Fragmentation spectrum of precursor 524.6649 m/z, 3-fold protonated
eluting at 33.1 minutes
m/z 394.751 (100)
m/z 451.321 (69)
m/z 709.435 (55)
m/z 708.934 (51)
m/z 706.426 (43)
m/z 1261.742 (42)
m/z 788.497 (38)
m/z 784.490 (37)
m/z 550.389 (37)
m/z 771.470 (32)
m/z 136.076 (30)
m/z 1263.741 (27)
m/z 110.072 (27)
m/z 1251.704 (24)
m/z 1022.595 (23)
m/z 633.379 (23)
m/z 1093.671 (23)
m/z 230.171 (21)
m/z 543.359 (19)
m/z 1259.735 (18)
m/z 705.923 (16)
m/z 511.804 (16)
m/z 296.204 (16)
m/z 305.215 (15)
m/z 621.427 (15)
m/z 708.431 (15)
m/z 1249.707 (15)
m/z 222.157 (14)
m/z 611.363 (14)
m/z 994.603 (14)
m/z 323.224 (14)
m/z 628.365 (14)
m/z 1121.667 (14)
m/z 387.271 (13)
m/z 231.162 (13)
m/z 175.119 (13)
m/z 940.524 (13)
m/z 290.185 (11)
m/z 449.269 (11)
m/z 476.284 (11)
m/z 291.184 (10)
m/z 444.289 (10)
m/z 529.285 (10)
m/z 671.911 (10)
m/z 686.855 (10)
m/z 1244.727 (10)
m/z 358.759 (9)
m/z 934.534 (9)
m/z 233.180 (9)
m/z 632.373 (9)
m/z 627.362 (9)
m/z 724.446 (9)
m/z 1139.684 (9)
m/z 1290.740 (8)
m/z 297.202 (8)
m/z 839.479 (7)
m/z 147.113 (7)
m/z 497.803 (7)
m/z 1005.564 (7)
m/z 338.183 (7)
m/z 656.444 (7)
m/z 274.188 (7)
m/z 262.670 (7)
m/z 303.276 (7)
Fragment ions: 451.321 y1 +K(tmtpro), 550.389 y2 +V, 621.427 y3 +A, 784.490 y4 +Y, 231.162 b1^2+ +(tmtpro)-R, 788.497 b4 +VID, 394.751 b4^2+, 476.284 b5^2+ +Y, 1022.595 b6 +A, 511.804 b6^2+, 1121.667 b7 +V, 497.803 y6-H2O^2+, 543.359 b2-NH3, 656.444 b3-NH3, 771.470 b4-NH3, 934.534 b5-NH3, 1005.564 b6-NH3, 994.603 a6, 1093.671 a7, 136.076 Y immonium, 305.215 intact tag
Assignment: (tmtpro)-RVIDYAVK(tmtpro)
Confidence in the match: almost certain
PTMs: a TMTpro tag on the N-terminus and a TMTpro tag on K8; Chemical formula: C60[13C]14H124N14[15N]4O18; Calculated mass: 1570.9692 Da; Precursor mass error: +2.3 ppm; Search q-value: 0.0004; Taxon: Homo sapiens; Measured neutral mass: 1570.973 Da; Stretches of unproven order: V2-D4

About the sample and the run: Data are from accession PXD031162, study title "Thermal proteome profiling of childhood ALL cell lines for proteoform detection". Species sampled: Homo sapiens. Cells heated 3 min at 8 temperatures (41–63 °C), freeze-thaw lysis, soluble fraction digested with Lys-C/trypsin, TMTpro 16-plex labeled (two cell lines per set), HiRIEF fractionation (pI 3-10), nanoLC C18 on Q Exactive HF, DDA top5 HCD. The sample: material: cells; health: childhood B cell precursor acute lymphoblastic leukemia; extract: soluble protein after heat treatment; fraction: 56. The digest was prepared with trypsin. Run on Q Exactive HF, fragmented with HCD.